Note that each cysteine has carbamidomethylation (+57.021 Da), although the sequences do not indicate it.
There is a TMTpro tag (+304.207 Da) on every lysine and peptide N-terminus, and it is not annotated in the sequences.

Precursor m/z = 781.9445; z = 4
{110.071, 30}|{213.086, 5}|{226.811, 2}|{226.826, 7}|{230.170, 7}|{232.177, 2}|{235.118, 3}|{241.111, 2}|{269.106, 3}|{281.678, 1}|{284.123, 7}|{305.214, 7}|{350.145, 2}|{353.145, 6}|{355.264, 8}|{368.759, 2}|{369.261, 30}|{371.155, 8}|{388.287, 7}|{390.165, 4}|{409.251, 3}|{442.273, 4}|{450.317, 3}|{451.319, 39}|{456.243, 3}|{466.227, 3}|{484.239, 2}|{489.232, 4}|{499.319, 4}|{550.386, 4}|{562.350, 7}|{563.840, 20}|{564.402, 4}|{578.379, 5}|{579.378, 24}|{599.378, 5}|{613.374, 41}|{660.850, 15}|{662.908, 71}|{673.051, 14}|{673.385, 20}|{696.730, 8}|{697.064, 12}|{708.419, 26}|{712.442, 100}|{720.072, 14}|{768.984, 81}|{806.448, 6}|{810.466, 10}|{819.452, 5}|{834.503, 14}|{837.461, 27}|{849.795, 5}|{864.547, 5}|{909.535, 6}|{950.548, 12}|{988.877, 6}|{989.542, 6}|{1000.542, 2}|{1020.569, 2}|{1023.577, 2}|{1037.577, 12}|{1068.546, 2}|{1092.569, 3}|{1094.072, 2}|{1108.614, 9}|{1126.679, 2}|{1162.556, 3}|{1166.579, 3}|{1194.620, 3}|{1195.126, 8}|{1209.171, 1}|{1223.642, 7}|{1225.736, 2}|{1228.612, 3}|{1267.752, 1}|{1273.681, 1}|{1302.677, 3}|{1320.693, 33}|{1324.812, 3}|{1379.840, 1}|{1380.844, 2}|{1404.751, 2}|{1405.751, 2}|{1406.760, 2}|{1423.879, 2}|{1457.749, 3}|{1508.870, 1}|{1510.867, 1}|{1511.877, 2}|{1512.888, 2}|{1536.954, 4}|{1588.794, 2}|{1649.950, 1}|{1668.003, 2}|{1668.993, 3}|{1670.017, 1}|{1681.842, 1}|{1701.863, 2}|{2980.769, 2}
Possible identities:
* KPYEVVVLMHPDASLEEQK: 0.99
Modifications: only the fixed ones; Elemental formula: C123[13C]21H233N27[15N]6O40S; Precursor mass error: +0.9 ppm; Matched intensity: 82%; Bonds covered: 17 of 18; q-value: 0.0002; Source protein: Small ribosomal subunit protein bS6 (rpsF, Q6MRP3); Position in protein: 8-26; Observed mass: 3123.749 Da; Order not fixed by the main ion series: P2-Y3
Assignments: 451.319 [y1], 579.378 [y2], 708.419 [y3], 837.461 [y4], 950.548 [y5], 1037.577 [y6], 1108.614 [y7], 1223.642 [y8], 1320.693 [y9], 660.850 [y9 2+], 1457.749 [y10], 1588.794 [y11], 1701.863 [y12], 1194.620 [y18 2+], 369.261 [b1 2+], 499.319 [b3 2+], 1126.679 [b4], 563.840 [b4 2+], 1225.736 [b5], 613.374 [b5 2+], 1324.812 [b6], 662.908 [b6 2+], 1423.879 [b7], 712.442 [b7 2+], 1536.954 [b8], 768.984 [b8 2+], 1668.003 [b9], 834.503 [b9 2+], 673.051 [b12 3+], 696.730 [b13 3+], 1209.171 [b16 2+], 806.448 [b16 3+], 1273.681 [b17 2+], 562.350 [y2-NH3], 281.678 [y2-NH3 2+], 819.452 [y4-H2O], 1302.677 [y9-H2O], 213.086 [int. PD], 235.118 [int. HP], 241.111 [int. MH-CO], 269.106 [int. MH], 284.123 [int. PDA], 350.145 [int. HPD], 371.155 [int. PDAS], 390.165 [int. PYE], 484.239 [int. PDASL], 489.232 [int. PYEV], 110.071 [imm H], 305.214 [cleaved tag], 673.385 [b12 3+ isotope], 697.064 [b13 3+ isotope], 1195.126 [y18 2+ isotope], 1668.993 [b9 isotope]
Looks chimeric with: VYSGVVNSGDTVLNSVK (3+), giving 550.386 [y2], 810.466 [b5], 864.547 [y5], 909.535 [b6], 1023.577 [b7]

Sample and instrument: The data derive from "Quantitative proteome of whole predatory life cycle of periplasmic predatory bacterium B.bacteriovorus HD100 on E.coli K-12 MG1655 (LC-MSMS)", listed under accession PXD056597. Organism of origin: Bdellovibrio bacteriovorus HD100. Proteins were cut into peptides with trypsin. Measured on Orbitrap Fusion Lumos.